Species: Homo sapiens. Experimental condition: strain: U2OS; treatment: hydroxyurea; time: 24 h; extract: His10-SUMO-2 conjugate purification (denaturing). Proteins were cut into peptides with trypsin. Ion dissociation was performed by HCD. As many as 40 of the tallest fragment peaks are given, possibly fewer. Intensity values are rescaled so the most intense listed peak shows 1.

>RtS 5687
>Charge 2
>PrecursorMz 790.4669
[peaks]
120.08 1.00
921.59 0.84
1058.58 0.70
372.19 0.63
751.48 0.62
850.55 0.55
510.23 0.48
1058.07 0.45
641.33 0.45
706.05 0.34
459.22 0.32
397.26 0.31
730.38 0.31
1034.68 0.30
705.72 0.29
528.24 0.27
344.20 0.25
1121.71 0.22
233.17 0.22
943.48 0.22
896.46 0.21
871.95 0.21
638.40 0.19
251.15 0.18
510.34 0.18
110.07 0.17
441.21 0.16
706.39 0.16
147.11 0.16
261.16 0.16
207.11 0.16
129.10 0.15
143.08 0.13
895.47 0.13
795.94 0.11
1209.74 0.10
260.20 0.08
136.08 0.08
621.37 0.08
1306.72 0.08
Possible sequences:
1. (pyro)-QLFSSLAVLQIHLK, probability 0.99
Modified residues: cyclisation to pyroglutamate on the N-terminus | Elemental formula: C75H122N18O19 | Cleavages seen: 11 of 13 | From protein: Zinc finger protein 521 (ZNF521, Q96K83) | Residues the ladder does not order: Q1-F3
Peak identities: 110.07 immonium H, 120.08 immonium F, 129.10 y1-H2O, 147.11 y1, 207.11 b2-H2O, 233.17 int. LF-CO, 251.15 int. IH, 260.20 y2, 261.16 int. LF, 344.20 a3, 372.19 b3, 397.26 y3, 441.21 b4-H2O, 459.22 b4, 510.34 y4, 528.24 b5-H2O, 621.37 y5-NH3, 638.40 y5, 641.33 b6-H2O, 730.38 b7, 751.48 y6, 850.55 y7, 921.59 y8, 1034.68 y9, 1121.71 y10